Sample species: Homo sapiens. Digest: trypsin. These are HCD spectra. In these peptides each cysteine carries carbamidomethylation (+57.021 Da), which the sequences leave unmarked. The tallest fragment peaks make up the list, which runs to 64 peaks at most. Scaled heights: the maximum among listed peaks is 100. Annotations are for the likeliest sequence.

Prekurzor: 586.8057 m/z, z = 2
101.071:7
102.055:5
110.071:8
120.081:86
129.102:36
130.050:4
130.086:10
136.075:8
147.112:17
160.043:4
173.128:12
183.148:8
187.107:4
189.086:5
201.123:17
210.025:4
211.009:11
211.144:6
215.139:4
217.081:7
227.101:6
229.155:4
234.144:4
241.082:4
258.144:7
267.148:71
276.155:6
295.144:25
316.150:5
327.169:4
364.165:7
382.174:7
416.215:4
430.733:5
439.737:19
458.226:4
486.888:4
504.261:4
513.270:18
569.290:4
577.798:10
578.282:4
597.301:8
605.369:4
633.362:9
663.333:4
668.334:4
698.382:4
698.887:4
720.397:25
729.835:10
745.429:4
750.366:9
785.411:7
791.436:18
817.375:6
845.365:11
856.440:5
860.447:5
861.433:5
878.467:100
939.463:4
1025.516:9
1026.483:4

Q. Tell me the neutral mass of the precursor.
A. 1171.597 Da; that is (m/z − 1.00728) times 2.

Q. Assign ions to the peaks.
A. 147.112 y1+; 234.144 y2+; 633.362 y6+; 720.397 y7+; 791.436 y8+; 878.467 y9+; 439.737 y9++; 513.270 y10++; 295.144 b2+; 382.174 b3+; 939.463 b9+; 129.102 y1-H2O+; 130.086 y1-NH3+; 860.447 y9-H2O+; 861.433 y9-NH3+; 430.733 y9-H2O++; 504.261 y10-H2O++; 364.165 b3-H2O+; 267.148 a2+; 577.798 precursor-H2O++; 120.081 imm(F)

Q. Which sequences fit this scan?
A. FFSASSRVGSK (prob. 99%)

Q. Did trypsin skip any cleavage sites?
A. 1, after R7.

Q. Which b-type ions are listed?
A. b2, b3 and b9.